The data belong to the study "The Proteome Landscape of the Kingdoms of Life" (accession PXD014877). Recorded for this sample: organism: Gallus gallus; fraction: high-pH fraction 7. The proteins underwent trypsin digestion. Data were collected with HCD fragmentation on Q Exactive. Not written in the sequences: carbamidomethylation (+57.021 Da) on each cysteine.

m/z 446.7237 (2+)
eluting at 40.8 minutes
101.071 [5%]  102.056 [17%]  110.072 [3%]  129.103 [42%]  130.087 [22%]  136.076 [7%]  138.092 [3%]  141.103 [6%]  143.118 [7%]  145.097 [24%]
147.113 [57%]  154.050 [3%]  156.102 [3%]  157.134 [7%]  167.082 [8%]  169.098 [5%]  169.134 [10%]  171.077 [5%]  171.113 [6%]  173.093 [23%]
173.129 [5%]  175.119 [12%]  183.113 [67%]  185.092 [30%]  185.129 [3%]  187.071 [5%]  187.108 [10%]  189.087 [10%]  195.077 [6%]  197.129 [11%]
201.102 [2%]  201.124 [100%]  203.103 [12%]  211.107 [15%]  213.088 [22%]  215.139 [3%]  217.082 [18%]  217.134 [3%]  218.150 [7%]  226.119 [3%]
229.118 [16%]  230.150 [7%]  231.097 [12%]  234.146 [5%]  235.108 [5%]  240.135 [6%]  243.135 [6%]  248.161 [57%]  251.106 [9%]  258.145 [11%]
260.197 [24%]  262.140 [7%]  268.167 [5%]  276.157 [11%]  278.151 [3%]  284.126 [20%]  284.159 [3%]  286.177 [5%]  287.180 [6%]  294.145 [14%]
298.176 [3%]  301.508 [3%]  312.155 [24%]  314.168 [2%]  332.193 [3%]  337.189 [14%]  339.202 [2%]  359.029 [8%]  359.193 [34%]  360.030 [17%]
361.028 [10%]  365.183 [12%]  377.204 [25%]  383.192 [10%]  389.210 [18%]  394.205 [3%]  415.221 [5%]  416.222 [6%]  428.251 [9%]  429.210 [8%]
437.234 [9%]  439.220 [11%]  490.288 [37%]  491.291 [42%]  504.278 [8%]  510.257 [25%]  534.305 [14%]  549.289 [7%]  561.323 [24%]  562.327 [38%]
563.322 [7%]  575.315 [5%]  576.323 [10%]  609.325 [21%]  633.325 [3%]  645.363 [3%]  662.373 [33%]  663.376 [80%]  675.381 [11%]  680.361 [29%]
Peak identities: 147.113 = y1 +K, 276.157 = y2 +E, 439.220 = y3 +Y, 510.257 = y4 +A, 609.325 = y5 +V, 680.361 = y6 +A, 389.210 = y7 2+ +P, 213.088 = b2 +DP, 284.126 = b3 +A, 383.192 = b4 +V, 129.103 = y1-H2O, 130.087 = y1-NH3, 258.145 = y2-H2O, 195.077 = b2-H2O, 365.183 = b4-H2O, 185.092 = a2, 268.167 = int(PAV), 339.202 = int(PAVA), 102.056 = Imm-E, 136.076 = Imm-Y
Peptide candidates:
#1 DPAVAYEK	0.99
Modified residues: none
Molecular formula: C40H61N9O14
Monoisotopic mass: 891.4338 Da
Precursor mass error: -1.1 ppm
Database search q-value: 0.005
Source protein: NBAS subunit of NRZ tethering complex (NBAS, A0A8V0XHP1)
Protein positions: 1949-1956